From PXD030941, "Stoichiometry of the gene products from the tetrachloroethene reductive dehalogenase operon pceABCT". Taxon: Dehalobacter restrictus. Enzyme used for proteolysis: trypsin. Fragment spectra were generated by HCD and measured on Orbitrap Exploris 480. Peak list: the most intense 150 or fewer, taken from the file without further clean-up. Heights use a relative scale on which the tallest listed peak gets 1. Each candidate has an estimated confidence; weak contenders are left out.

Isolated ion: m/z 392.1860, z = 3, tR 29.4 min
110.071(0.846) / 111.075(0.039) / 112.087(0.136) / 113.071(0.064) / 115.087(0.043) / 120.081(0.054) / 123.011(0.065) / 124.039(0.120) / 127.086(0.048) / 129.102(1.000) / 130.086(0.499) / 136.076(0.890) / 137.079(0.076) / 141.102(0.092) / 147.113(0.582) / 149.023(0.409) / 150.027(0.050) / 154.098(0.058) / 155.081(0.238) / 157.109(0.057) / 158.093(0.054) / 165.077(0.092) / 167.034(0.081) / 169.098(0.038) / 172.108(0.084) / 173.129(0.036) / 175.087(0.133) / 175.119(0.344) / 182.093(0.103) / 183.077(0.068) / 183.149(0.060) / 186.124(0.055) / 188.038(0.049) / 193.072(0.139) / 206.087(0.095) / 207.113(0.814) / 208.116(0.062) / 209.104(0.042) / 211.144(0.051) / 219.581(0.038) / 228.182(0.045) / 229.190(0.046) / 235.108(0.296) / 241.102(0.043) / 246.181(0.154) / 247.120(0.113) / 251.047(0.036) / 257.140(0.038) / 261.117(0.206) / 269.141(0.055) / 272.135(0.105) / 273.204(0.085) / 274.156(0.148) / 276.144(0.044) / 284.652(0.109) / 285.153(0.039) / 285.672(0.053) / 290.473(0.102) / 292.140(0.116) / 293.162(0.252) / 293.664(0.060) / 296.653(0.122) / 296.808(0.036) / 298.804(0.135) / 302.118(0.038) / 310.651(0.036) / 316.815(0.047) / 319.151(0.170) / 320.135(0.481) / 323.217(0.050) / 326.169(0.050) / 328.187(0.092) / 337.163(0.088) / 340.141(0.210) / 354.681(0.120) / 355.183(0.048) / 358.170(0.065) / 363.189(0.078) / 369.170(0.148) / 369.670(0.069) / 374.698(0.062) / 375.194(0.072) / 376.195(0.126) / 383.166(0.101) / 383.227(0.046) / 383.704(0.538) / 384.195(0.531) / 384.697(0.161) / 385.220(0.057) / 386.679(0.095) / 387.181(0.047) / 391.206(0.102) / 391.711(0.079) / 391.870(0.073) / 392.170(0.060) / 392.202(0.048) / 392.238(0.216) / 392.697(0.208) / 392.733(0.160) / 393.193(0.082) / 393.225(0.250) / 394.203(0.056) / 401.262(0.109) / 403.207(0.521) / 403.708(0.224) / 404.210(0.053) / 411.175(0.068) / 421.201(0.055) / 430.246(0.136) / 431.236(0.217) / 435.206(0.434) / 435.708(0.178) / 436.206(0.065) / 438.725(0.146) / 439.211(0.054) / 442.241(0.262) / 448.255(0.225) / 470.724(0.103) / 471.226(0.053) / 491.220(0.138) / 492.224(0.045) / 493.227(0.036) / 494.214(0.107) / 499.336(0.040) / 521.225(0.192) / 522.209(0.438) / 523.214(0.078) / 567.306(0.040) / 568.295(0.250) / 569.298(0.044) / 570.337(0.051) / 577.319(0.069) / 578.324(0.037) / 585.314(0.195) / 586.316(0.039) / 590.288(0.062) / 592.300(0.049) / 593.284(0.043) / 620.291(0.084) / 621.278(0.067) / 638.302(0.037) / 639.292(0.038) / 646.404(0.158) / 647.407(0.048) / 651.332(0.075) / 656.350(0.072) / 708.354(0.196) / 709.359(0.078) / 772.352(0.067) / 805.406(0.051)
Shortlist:
#1 AYAPGM[Oxidation]HGQAR 99%
Molecular formula: C49H75N17O15S
Cleavages seen: 7 of 10
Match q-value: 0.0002
Protein: Small ribosomal subunit protein uS4 (rpsD, A0A857DGL1)
Position in protein: 37-47
Observed mass: 1173.536 Da
Order taken from the database: A1-Y2, G8-A10
Fragment assignments: imm. H = 110.071, imm. H isotope = 111.075, imm. R-NH3 = 112.087, imm. Y = 136.076, imm. Y isotope = 137.079, y1-H2O = 157.109, y1-NH3 = 158.093, y1 = 175.119, a2 = 207.113, a2 isotope = 208.116, b2 = 235.108, y5++ = 284.652, y5++ isotope = 285.153, y8+++ = 290.473, PGM[Oxidation] internal = 302.118, y6-CH4SO++ = 326.169, y7-CH4SO++ = 354.681, y7-CH4SO++ isotope = 355.183, y6++ = 358.170, y7++ = 386.679, y7++ isotope = 387.181, y8-CH4SO++ = 403.207, y8-CH4SO++ isotope = 403.708, y8-CH4SO++ 2nd isotope = 404.210, y4 = 431.236, y8++ = 435.206, y8++ isotope = 435.708, y8++ 2nd isotope = 436.206, y9-CH4SO++ = 438.725, y9++ = 470.724, y9++ isotope = 471.226, y5 = 568.295, y5 isotope = 569.298, y6-CH4SO = 651.332, y7-CH4SO = 708.354, y7-CH4SO isotope = 709.359, y7 = 772.352, y8-CH4SO = 805.406